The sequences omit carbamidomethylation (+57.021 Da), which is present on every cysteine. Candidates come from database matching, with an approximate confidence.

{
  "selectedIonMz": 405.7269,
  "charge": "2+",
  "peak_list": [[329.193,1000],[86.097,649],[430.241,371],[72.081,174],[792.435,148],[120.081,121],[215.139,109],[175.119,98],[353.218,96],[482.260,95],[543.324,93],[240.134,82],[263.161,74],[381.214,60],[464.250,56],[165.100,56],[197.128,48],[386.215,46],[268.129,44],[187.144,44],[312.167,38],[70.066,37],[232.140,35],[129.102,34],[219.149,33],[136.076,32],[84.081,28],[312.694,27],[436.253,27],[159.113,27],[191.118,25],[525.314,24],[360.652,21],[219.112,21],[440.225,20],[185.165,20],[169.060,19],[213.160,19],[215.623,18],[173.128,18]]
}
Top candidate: [Gln->pyro-Glu]-QGVLTPGR
Estimated confidence: very high, 99%
Formula: C35H59N11O11
Monoisotopic mass: 809.4396 Da
Precursor mass error: -0.4 ppm
Explained intensity: 84%
Bonds covered: 6 of 7
Explained peaks: 70.066 = immonium P, 72.081 = immonium V, 86.097 = immonium L/I, 169.060 = b2, 175.119 = y1, 185.165 = int VL-CO, 187.144 = int LT-CO, 197.128 = int LT-H2O, 213.160 = int VL, 215.139 = int LT, 215.623 = y4++, 232.140 = y2, 240.134 = a3, 263.161 = y5-H2O++, 268.129 = b3, 312.167 = y3-NH3, 312.694 = y6-H2O++, 329.193 = y3, 353.218 = a4, 381.214 = b4, 430.241 = y4, 464.250 = b5-H2O, 482.260 = b5, 525.314 = y5-H2O, 543.324 = y5

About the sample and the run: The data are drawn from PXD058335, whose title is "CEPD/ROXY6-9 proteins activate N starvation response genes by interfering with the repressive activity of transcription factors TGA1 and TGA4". The sample is from Arabidopsis thaliana. Sample details: strain: Col-0; material: root; treatment: biotin 150 µM, 1 h; extract: streptavidin pull-down of biotinylated proteins. The digesting enzyme was trypsin. Instrument used: Q Exactive HF. Processing: isotope clusters collapsed and converted to charge 1; other peaks left as measured.